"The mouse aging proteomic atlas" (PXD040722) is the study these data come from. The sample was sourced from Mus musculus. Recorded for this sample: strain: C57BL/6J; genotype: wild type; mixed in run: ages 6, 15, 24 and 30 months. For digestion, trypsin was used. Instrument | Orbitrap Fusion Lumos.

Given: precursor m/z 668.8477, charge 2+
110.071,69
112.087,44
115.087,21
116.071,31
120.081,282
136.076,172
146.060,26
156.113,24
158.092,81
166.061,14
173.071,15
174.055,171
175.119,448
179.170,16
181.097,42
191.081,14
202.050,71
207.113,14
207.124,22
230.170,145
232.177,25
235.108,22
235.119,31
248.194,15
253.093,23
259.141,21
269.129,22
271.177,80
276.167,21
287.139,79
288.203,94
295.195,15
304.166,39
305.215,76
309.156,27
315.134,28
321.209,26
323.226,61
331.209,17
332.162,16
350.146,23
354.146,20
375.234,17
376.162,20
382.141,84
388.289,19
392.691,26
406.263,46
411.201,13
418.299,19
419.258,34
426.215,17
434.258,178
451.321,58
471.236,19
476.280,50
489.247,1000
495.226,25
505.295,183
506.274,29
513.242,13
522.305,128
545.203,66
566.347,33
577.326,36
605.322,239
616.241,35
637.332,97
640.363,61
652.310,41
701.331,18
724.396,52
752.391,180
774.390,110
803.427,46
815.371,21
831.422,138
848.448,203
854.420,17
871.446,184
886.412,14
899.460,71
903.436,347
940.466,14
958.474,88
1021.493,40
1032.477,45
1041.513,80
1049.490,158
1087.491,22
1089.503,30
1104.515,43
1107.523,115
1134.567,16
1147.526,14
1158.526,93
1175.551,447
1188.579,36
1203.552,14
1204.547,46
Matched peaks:
175.119 → y1+ +R
288.203 → y2+ +L
506.274 → y3+ +W[Dioxidation]
903.436 → y6+ +AYY
434.258 → b1+ +[TMTpro]-E
505.295 → b2+ +A
831.422 → b4+ +YY
1049.490 → b5+ +W[Dioxidation]
158.092 → y1-NH3+
271.177 → y2-NH3+
489.247 → y3-NH3+
652.310 → y4-NH3+
815.371 → y5-NH3+
886.412 → y6-NH3+
406.263 → a1+
640.363 → a3+
803.427 → a4+
1021.493 → a5+
495.226 → internal YW[Dioxidation]L
545.203 → internal YYW[Dioxidation]
616.241 → internal AYYW[Dioxidation]
112.087 → imm(R-NH3)
136.076 → imm(Y)
305.215 → whole tag
Proposed sequence: [TMTpro]-EAYYW[Dioxidation]LR 90%
Modified residues: a TMTpro tag on the N-terminus and dioxidation on W5 | Elemental formula: C57[13C]7H90N12[15N]2O17 | Share of listed intensity explained: 44% | Bonds covered: 5 of 6 | From protein: Dolichyl-diphosphooligosaccharide--protein glycosyltransferase subunit STT3A (Stt3a, P46978) | Residues: 507-513 | Measured neutral mass: 1335.681 Da